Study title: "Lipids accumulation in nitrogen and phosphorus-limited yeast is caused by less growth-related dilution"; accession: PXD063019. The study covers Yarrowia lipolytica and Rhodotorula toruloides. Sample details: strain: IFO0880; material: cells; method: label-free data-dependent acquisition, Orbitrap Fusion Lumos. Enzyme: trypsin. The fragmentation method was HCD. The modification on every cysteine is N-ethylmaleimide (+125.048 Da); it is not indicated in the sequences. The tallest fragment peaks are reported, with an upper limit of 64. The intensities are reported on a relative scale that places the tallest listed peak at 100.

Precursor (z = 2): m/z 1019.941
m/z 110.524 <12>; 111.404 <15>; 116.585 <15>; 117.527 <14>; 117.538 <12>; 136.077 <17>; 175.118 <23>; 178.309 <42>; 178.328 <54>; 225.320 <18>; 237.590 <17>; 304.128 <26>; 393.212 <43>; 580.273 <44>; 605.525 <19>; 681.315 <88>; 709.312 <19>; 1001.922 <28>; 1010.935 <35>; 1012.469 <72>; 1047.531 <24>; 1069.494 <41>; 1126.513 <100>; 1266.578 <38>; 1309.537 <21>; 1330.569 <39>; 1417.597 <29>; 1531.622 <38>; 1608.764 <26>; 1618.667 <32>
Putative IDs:
- YTGVSNSGM[+15.9949]GGPSFTSSSGSR	confident, 99%
Mods: oxidation on M9
Theoretical neutral mass: 2037.8698 Da
Matched intensity: 60%
Cleavages seen: 10 of 20
Neutral mass: 2037.867 Da
Identified fragments: Y immonium = 136.077, y1 = 175.118, b3-H2O = 304.128, y6 = 580.273, y7 = 681.315, b7 = 709.312, precursor-H2O^2 = 1010.935, y10 = 1012.469, y11 = 1069.494, y12 = 1126.513, y14 = 1330.569, y15 = 1417.597, y16 = 1531.622, y17 = 1618.667